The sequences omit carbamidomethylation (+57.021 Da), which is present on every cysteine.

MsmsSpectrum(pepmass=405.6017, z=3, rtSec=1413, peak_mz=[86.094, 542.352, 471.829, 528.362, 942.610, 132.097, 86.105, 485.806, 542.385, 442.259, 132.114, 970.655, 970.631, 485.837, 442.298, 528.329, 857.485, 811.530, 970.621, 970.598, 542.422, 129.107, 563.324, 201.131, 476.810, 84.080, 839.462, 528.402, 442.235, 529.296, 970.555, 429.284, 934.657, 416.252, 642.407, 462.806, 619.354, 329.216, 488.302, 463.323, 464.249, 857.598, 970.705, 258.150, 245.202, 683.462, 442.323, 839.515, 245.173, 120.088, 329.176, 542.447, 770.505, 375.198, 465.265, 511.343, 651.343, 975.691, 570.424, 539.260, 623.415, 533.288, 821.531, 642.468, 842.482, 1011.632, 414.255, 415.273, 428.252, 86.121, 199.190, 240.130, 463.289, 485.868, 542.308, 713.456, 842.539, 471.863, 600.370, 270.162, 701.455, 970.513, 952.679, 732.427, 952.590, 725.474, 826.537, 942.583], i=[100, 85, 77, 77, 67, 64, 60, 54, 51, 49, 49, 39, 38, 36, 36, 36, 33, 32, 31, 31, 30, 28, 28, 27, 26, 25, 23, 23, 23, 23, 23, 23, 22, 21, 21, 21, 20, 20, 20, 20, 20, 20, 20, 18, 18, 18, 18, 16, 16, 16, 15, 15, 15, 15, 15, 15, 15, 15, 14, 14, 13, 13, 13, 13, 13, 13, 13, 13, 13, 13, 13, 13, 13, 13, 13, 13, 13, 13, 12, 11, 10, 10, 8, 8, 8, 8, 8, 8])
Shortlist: unidentified

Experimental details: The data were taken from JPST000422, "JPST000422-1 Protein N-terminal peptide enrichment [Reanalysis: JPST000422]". HEK293T lysate in PTS buffer, TrypN digestion, SDB StageTip desalting; SCX HPLC (BioIEX) KCl gradient at pH 2.6, 1-min fractions; C18 nanoLC-MS/MS on Orbitrap Fusion Lumos, HCD top10. Sample details: run type: fraction series; organism: Homo sapiens; strain: HEK293T; material: cells; extract: TrypN digest, SCX salt gradient fractionation; fraction: SCX fraction 33. The digesting enzyme was trypsin. Instrument used: Orbitrap Fusion Lumos.